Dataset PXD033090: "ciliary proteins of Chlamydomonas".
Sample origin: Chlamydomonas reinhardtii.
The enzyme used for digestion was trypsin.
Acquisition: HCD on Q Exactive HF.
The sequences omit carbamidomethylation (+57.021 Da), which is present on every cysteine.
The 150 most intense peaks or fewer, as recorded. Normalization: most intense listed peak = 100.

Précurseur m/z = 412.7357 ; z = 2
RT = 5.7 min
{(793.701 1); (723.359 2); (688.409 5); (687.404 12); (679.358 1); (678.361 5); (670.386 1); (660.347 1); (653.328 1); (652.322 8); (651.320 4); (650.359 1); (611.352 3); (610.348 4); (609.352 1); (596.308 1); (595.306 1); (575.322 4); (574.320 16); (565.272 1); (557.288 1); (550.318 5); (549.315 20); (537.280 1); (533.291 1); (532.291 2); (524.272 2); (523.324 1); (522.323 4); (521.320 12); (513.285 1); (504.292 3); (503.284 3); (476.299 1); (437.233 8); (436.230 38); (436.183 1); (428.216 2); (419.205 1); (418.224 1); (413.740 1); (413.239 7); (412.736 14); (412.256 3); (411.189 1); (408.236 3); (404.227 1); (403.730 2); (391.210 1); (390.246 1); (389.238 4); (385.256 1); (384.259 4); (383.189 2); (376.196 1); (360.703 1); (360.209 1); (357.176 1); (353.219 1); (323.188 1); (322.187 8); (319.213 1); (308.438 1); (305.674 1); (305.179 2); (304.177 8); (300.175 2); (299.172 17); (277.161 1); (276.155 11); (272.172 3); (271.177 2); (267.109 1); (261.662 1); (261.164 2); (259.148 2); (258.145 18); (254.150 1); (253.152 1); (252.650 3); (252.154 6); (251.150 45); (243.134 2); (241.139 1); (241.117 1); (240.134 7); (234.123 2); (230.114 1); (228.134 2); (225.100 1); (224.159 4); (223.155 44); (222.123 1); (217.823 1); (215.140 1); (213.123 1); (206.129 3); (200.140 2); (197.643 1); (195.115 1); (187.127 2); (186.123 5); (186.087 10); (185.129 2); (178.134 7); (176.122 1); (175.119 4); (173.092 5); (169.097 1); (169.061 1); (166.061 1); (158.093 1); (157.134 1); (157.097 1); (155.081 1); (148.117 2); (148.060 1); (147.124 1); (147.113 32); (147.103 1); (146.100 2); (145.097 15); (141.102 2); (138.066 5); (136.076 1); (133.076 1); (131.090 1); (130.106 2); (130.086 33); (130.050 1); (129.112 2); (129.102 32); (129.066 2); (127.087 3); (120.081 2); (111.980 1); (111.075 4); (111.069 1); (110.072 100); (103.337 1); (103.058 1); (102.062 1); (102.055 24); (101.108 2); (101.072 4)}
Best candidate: HLANIEK - 0.99
Chemical formula: C36H61N11O11 | Error: +2.0 ppm | Matched intensity: 78% | Bond coverage: 6 of 6 | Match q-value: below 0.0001 | From protein: Flagellar associated protein (CHLRE_03g171900v5, A0A2K3DX53) | Residues: 320-326 | Taxon: Chlamydomonas reinhardtii | Measured neutral mass: 823.457 Da | Residues the ladder does not order: none
Labelled peaks:
- 101.11: immonium K
- 102.06: immonium E
- 103.06: immonium E isotope
- 110.07: immonium H
- 111.08: immonium H isotope
- 129.10: y1-H2O
- 130.09: y1-NH3
- 131.09: y1-NH3 isotope
- 147.11: y1
- 148.12: y1 isotope
- 157.13: int LA-CO
- 158.09: int AN-CO
- 185.13: int LA
- 186.09: int AN
- 200.14: int NI-CO
- 215.14: int IE-CO
- 223.16: a2
- 224.16: a2 isotope
- 228.13: int NI
- 243.13: int IE
- 251.15: b2
- 252.15: b2 isotope
- 258.15: y2-H2O
- 259.15: y2-H2O isotope
- 276.16: y2
- 277.16: y2 isotope
- 299.17: int LAN
- 300.18: int LAN isotope
- 304.18: b3-H2O
- 305.18: b3-H2O isotope
- 322.19: b3
- 323.19: b3 isotope
- 357.18: int NIE
- 389.24: y3
- 403.73: parent-H2O 2+
- 408.24: a4
- 412.26: int LANI
- 412.74: parent 2+
- 413.24: parent 2+ isotope
- 413.74: parent 2+ 2nd isotope
- 418.22: b4-H2O
- 419.21: b4-NH3
- 428.22: int ANIE
- 436.23: b4
- 437.23: b4 isotope
- 503.28: y4
- 521.32: a5
- 522.32: a5 isotope
- 523.32: a5 2nd isotope
- 532.29: b5-NH3
- 549.32: b5
- 550.32: b5 isotope
- 557.29: y5-NH3
- 574.32: y5
- 575.32: y5 isotope
- 650.36: a6
- 660.35: b6-H2O
- 678.36: b6
- 679.36: b6 isotope
- 687.40: y6
- 688.41: y6 isotope